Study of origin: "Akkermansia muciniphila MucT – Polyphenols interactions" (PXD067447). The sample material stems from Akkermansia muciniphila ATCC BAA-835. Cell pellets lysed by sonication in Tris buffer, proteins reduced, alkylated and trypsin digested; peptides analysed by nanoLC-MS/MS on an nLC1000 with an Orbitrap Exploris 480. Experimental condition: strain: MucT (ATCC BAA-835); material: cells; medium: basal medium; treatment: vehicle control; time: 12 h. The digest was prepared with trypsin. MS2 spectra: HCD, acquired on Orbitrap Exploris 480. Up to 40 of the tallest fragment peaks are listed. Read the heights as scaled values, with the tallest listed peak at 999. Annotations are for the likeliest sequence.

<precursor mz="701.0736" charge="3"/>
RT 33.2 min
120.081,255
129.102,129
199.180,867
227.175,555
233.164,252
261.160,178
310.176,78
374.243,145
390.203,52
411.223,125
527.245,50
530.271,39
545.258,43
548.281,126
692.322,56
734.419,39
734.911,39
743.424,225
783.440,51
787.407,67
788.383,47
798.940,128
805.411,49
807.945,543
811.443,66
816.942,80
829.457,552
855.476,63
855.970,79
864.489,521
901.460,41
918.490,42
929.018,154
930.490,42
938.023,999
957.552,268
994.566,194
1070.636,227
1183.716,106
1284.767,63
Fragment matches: y2 +YK at 310.176, y3 +T at 411.223, y4 +H at 548.281, y7 +PAI at 829.457, y8 +K at 957.552, y9 +L at 1070.636, y10 +L at 1183.716, y11 +T at 1284.767, y13^2+ +SN at 743.424, y14^2+ +E at 807.945, y15^2+ +L at 864.489, y16^2+ +F at 938.023, y17^2+ +L at 994.566, b2 +IL at 227.175, b3 +F at 374.243, b8 at 918.490, y1-H2O at 129.102, y4-H2O at 530.271, y7-H2O at 811.443, y13-H2O^2+ at 734.419, y13-NH3^2+ at 734.911, y14-H2O^2+ at 798.940, y15-H2O^2+ at 855.476, y15-NH3^2+ at 855.970, y16-H2O^2+ at 929.018, b8-NH3 at 901.460, a2 at 199.180, internal LF-CO at 233.164, internal LF at 261.160, internal FLE at 390.203, Imm-F at 120.081
Interpretation: ILFLESNTLLKPAIHTYK (confidence 0.99)
Intensity explained: 94%
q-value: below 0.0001
Taxon: Akkermansia muciniphila
Precursor neutral mass: 2100.199 Da